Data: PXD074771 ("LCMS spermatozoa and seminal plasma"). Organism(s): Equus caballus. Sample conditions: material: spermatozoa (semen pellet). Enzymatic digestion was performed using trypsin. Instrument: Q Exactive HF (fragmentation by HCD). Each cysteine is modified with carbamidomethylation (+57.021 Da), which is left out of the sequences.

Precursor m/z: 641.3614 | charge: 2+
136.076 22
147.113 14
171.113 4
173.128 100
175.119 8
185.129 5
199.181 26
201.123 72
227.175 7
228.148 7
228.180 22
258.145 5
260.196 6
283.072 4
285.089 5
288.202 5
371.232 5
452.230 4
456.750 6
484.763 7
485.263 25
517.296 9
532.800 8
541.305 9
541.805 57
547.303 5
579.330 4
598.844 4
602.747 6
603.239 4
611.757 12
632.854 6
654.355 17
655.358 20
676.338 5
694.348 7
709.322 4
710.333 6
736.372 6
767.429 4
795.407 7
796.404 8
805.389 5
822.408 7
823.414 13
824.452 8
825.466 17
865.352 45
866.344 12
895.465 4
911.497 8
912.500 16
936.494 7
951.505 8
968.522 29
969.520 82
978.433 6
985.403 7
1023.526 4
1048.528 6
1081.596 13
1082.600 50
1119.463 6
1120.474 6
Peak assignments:
147.113 y(1)
173.128 a(2)
201.123 b(2)
258.145 int(LGS)
260.196 y(2)
371.232 b(4)
484.763 y(9)(2+)
517.296 y(4)
532.800 y(10)-NH3(2+)
541.305 y(10)(2+)
632.854 precursor-NH3(2+)
654.355 y(5)
767.429 y(6)
824.452 y(7)
911.497 y(8)
951.505 y(9)-NH3
968.522 y(9)
1081.596 y(10)
Interpretation: SLLGSGIHEQLK
Estimated confidence: 0.99
Mods: none
Molecular formula: C56H96N16O18
Error: -0.5 ppm
Share of listed intensity explained: 35%
Bond coverage: 9 of 11
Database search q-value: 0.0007
Protein's organism: Equus caballus
Observed mass: 1280.708 Da
Residues whose order the peaks leave open: S1-L2, E9-Q10